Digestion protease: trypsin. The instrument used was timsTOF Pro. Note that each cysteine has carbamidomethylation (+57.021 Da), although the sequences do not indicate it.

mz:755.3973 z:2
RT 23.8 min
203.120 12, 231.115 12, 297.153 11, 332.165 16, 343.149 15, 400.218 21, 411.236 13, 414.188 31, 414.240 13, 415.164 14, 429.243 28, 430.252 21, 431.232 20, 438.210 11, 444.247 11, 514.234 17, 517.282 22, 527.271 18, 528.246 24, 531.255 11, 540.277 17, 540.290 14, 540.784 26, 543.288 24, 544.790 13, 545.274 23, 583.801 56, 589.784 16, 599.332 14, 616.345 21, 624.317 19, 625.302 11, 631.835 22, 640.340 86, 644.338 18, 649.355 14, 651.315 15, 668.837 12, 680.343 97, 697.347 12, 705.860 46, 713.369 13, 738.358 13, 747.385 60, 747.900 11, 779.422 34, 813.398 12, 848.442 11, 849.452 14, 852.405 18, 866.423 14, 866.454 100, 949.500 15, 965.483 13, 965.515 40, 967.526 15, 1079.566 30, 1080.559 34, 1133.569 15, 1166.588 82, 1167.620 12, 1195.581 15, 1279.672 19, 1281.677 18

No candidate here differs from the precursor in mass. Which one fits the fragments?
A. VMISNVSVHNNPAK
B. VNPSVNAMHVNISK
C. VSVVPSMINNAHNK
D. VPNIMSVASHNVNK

A

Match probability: 99%
What each peak is: a2 at 203.120, b2 at 231.115, internal MIS at 332.165, internal NVSV at 400.218, y4-H2O at 411.236, y4 at 429.243, b4 at 431.232, internal SVHN at 438.210, a5 at 517.282, b5-H2O at 527.271, b5-NH3 at 528.246, y10^2+ at 540.277, y5 at 543.288, b5 at 545.274, y11^2+ at 583.801, b11-NH3^2+ at 589.784, a6 at 616.345, y12-NH3^2+ at 631.835, y12^2+ at 640.340, b6 at 644.338, y6 at 680.343, y13-NH3^2+ at 697.347, y13^2+ at 705.860, b7-H2O at 713.369, y7 at 779.422, y8-H2O at 848.442, y8 at 866.454, b9-H2O at 949.500, y9 at 965.515, y10 at 1079.566, y11 at 1166.588, b11 at 1195.581, y12 at 1279.672